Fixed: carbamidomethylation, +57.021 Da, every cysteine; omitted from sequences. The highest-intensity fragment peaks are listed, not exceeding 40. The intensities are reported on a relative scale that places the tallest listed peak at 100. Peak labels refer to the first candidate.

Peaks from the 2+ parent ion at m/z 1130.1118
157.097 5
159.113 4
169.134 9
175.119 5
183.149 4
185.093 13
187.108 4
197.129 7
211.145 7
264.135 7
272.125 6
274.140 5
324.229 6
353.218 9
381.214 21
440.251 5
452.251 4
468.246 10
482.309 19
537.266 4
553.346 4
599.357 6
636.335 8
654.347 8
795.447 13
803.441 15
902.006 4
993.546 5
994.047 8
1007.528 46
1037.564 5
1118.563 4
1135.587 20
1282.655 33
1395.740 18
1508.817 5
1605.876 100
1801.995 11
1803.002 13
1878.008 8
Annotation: 175.12 = y1+ | 482.31 = y4+ | 553.35 = y5+ | 795.45 = y7+ | 1007.53 = y9+ | 1135.59 = y10+ | 1282.66 = y11+ | 1395.74 = y12+ | 1508.82 = y13+ | 1605.88 = y14+ | 803.44 = y14++ | 1802.00 = y16+ | 993.55 = y18++ | 187.11 = b2+ | 274.14 = b3+ | 654.35 = b7+ | 1118.56 = y10-NH3+ | 537.27 = b6-H2O+ | 636.34 = b7-H2O+ | 159.11 = a2+ | 157.10 = int. SP-CO | 169.13 = int. PV-CO | 183.15 = int. PL-CO | 185.09 = int. SP | 197.13 = int. PV | 211.15 = int. PL | 272.13 = int. SPS | 324.23 = int. PLL | 381.21 = int. PSPV | 599.36 = int. PLLFQ | 994.05 = y18++ isotope | 1803.00 = y16+ isotope
Match: SVSPSPVPLLFQPDQNAPPIR
Confidence: 0.99
Chemical formula: C103H163N27O30
Monoisotopic mass: 2258.2059 Da
Intensity explained: 90%
Bonds covered: 13 of 20
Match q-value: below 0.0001

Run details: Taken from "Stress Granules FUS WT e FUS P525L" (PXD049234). This one is from Homo sapiens. Arsenite-induced stress granules enriched by mild lysis and differential centrifugation, immunoprecipitated via GFP-G3BP1 on magnetic beads; on-bead reduction, alkylation, digestion, desalting; LC-MS/MS on Orbitrap Exploris 480, positive ESI. The enzyme used for digestion was trypsin. Mass spectrometer Orbitrap Exploris 480, fragmentation HCD.